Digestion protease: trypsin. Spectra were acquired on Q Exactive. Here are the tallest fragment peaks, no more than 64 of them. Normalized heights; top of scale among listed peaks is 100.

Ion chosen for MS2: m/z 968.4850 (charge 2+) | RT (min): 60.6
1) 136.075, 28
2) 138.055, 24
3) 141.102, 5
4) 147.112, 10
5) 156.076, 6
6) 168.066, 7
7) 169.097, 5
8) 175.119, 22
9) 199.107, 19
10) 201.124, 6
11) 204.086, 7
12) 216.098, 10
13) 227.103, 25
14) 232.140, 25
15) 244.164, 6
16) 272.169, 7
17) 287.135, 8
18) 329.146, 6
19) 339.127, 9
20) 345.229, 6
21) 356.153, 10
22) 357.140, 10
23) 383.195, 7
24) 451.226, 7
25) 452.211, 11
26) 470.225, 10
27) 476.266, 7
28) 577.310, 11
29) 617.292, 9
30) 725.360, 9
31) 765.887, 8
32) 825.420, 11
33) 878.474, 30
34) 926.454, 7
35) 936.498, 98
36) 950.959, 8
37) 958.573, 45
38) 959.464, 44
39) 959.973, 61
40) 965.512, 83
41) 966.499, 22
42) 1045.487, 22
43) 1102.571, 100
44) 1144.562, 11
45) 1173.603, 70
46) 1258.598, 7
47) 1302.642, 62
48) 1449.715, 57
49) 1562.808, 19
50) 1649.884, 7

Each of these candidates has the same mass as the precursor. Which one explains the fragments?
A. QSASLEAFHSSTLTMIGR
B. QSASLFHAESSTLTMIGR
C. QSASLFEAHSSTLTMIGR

(C)
Per candidate, the matched b and y ions number 14 for A, 14 for B and 16 for C.

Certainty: almost certain
Annotated peaks: 175.119 [y1], 201.124 [int. SL], 216.098 [b2], 232.140 [y2], 287.135 [b3], 345.229 [y3], 356.153 [b4-H2O], 357.140 [b4-NH3], 470.225 [b5-NH3], 476.266 [y4], 577.310 [y5], 617.292 [b6-NH3], 725.360 [y13^2+], 825.420 [y15^2+], 878.474 [y8], 959.973 [parent-NH3^2+], 965.512 [y9], 1102.571 [y10], 1173.603 [y11], 1302.642 [y12], 1449.715 [y13], 1562.808 [y14]